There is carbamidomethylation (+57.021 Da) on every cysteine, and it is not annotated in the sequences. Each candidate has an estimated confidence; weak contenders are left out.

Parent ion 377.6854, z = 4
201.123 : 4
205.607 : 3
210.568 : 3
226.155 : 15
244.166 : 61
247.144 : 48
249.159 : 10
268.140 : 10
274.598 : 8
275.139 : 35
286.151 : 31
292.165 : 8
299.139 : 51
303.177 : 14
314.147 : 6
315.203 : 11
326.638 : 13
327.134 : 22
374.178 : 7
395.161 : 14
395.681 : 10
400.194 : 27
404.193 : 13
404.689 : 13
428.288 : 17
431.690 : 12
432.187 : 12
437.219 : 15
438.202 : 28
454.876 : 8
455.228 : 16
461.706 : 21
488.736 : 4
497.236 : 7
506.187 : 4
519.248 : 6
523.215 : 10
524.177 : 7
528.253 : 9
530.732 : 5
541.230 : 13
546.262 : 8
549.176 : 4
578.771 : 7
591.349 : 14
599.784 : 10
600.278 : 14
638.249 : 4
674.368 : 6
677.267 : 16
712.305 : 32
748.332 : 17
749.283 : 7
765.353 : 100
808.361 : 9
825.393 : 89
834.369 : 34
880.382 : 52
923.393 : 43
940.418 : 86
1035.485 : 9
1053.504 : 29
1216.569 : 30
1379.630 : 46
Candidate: KYYLDLKENQR and a calcium ion in place of two protons (+37.947 Da), position not fixed by the fragments, probable
Precursor neutral mass: 1506.712 Da
Fragment matches: 940.418 (y7+); 299.139 (internal YY-CO); 1379.630 (y10+); 923.393 (y7-NH3+); 275.139 (b2-NH3+); 834.369 (b6+); 286.151 (y2-NH3+); 1216.569 (y9+); 1053.504 (y8+); 438.202 (b3-NH3+); 400.194 (y3-NH3+); 327.134 (internal YY); 461.706 (y7-H2O++); 455.228 (b3+); 437.219 (b3-H2O+); 600.278 (y9-NH3++); 303.177 (y2+); 395.161 (internal D[+37.9469]LK); 599.784 (y9-H2O++); 1035.485 (y8-H2O+); 528.253 (y4-H2O+); 292.165 (b2+); 546.262 (y4+); 314.147 (y7+++); 674.368 (y5+)

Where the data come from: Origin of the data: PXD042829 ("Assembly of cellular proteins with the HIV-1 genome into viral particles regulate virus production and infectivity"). Organism: Homo sapiens. Experimental condition: strain: Jurkat Flp-In T-REx; material: GFP-trap immunoprecipitate from cell lysate. Protein digestion was performed with trypsin. Mass spectrometer: Q Exactive. Charge deconvolution was applied to those fragments whose charge was readable.